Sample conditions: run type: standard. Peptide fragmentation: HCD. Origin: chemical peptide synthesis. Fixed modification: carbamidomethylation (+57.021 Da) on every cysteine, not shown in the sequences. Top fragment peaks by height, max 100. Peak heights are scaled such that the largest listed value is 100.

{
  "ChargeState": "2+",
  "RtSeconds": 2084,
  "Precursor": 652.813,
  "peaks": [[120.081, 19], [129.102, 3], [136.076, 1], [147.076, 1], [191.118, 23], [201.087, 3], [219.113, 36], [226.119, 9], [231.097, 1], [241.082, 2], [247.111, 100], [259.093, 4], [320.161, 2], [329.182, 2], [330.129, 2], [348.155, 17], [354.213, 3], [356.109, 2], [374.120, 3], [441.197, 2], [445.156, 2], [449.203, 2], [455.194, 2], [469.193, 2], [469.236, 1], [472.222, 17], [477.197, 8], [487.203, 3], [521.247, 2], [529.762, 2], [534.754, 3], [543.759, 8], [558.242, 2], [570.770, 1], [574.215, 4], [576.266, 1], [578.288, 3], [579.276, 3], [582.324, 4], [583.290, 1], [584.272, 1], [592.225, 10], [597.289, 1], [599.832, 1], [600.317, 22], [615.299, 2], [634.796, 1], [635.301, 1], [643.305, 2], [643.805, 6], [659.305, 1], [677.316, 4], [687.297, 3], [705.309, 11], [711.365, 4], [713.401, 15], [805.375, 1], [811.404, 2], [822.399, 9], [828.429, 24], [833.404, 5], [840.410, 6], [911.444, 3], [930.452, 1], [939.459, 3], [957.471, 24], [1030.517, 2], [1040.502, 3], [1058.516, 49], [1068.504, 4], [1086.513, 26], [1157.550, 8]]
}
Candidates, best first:
1. FAEEDLKPQPM | 99%
PTMs: none
Elemental formula: C58H89N13O19S
Calculated monoisotopic mass: 1303.6118 Da
Bonds covered: 10 of 10
Fragment annotation:
mz,ion
120.08,imm F
191.12,a(2)
201.09,AE internal
219.11,b(2)
226.12,PQ internal
231.10,EE-CO internal
241.08,EE-H2O internal
247.11,y(2)
259.09,EE internal
320.16,a(3)
330.13,AEE internal
348.16,b(3)
354.21,KPQ internal
356.11,EED-H2O internal
374.12,EED internal
445.16,AEED internal
449.20,a(4)
455.19,y(4)-NH3
472.22,y(4)
477.20,b(4)
487.20,EEDL internal
521.25,b(9)-NH3²⁺
529.76,b(9)²⁺
534.75,y(9)-H2O²⁺
543.76,y(9)²⁺
570.77,y(10)-NH3²⁺
574.22,b(5)-H2O
578.29,b(10)²⁺
579.28,y(10)²⁺
583.29,y(5)-NH3
592.23,b(5)
600.32,y(5)
643.81,parent-H2O²⁺
677.32,a(6)
687.30,b(6)-H2O
705.31,b(6)
713.40,y(6)
811.40,y(7)-NH3
828.43,y(7)
833.40,b(7)
930.45,b(8)
939.46,y(8)-H2O
957.47,y(8)
1030.52,a(9)
1040.50,b(9)-H2O
1058.52,b(9)
1068.50,y(9)-H2O
1086.51,y(9)
1157.55,y(10)